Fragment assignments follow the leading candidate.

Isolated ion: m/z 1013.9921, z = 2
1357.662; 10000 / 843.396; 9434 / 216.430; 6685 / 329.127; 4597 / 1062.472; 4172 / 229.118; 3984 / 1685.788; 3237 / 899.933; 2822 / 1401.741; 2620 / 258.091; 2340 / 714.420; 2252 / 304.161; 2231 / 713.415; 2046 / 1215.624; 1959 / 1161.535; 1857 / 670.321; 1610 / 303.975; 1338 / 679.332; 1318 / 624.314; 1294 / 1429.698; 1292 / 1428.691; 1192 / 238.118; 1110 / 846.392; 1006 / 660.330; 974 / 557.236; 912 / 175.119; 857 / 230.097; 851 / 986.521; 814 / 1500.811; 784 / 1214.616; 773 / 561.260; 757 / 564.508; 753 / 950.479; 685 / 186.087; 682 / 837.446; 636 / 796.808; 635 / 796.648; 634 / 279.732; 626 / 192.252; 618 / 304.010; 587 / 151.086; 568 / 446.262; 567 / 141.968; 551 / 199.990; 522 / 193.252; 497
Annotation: 175.12 y1 +R, 304.16 y2 +E, 561.26 y5 +AAD, 660.33 y6 +V, 846.39 y8 +AD, 1062.47 y10 +SE, 1161.54 y11 +V, 1357.66 y13 +PV, 679.33 y13 2+, 1428.69 y14 +A, 1685.79 y16 +PC[+57.0215], 843.40 y16 2+, 899.93 y17 2+ +I, 229.12 b2 +VE, 670.32 b6, 230.10 internal-PC[+57.0215]-CO, 258.09 internal-PC[+57.0215], 329.13 internal-PC[+57.0215]A, 624.31 internal-PC[+57.0215]APVV, 1429.70 y14 M+1
First choice: VEIPC[+57.0215]APVVSEADVAADER
Confidence: confident, 99%
Mods: carbamidomethylation on C5; Chemical formula: C85H139N23O32S; Calculated mass: 2025.9677 Da; Matched intensity: 65%; Protein match: Microtubule-associated protein (MAP2, F1MEW3); Organism: Bos taurus; Termini: one end was not made by the enzyme

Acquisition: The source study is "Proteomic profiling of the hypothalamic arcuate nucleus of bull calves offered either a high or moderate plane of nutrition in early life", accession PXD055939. Organism: Bos taurus. The study asks how a high versus moderate plane of nutrition from 2 to 12 weeks of age affects the proteome of the hypothalamic arcuate nucleus in dairy bull calves, in the context of earlier reproductive development. Arcuate nucleus tissue was collected at 12 weeks of age from calves in both diet groups and analysed by label-free proteomics, alongside miRNA and mRNA sequencing. Recorded for this sample: material: hypothalamic arcuate nucleus. Digestion of the proteins employed trypsin. The instrument was Q Exactive HF, and the fragmentation method was HCD.